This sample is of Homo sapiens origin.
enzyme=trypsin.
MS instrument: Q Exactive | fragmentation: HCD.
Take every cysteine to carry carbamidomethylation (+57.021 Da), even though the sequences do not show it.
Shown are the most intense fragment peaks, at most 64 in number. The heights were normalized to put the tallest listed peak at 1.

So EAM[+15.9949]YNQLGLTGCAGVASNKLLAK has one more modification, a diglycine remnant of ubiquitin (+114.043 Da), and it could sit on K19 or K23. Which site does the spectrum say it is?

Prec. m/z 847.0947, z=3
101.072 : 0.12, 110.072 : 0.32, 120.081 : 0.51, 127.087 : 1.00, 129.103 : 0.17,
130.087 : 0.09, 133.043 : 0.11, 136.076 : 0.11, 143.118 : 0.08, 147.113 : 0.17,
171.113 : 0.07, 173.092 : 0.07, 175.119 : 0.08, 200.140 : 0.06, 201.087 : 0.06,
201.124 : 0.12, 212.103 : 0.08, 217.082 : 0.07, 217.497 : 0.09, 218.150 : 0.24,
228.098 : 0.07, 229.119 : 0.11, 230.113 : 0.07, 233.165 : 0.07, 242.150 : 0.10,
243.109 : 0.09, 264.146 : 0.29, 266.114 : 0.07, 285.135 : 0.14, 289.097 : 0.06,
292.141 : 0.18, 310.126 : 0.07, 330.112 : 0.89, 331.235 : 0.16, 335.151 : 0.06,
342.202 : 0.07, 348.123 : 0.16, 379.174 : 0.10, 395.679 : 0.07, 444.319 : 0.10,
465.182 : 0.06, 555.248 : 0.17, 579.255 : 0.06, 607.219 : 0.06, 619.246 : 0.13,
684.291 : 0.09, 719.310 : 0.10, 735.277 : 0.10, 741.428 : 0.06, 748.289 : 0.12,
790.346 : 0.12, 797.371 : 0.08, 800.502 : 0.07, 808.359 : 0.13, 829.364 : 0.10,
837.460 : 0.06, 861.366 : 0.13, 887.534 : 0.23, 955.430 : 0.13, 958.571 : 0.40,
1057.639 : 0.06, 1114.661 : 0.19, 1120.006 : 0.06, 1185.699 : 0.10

Placement on K19 fits y1 at 147.113, y2 at 218.150 and y3 at 331.235; placement on K23 does not. Position of the modification: K19. Written out: EAM[+15.9949]YNQLGLTGCAGVASNK[+114.0429]LLAK.

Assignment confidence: 99%
Peak annotations:
Imm-Q 101.07
y1-H2O 129.10
y1-NH3 130.09
Imm-C(cam) 133.04
Imm-Y 136.08
y1 147.11
a2 173.09
y2-H2O 200.14
b2 201.09
y2-NH3 201.12
y2 218.15
int(GCA) 289.10
b3-H2O 330.11
y3 331.24
b3 348.12
y4 444.32
b5-H2O 607.22
b6-H2O 735.28
y6 800.50
y16²⁺ 837.46
y7 887.53
y8 958.57
y9 1057.64
y10 1114.66
y11 1185.70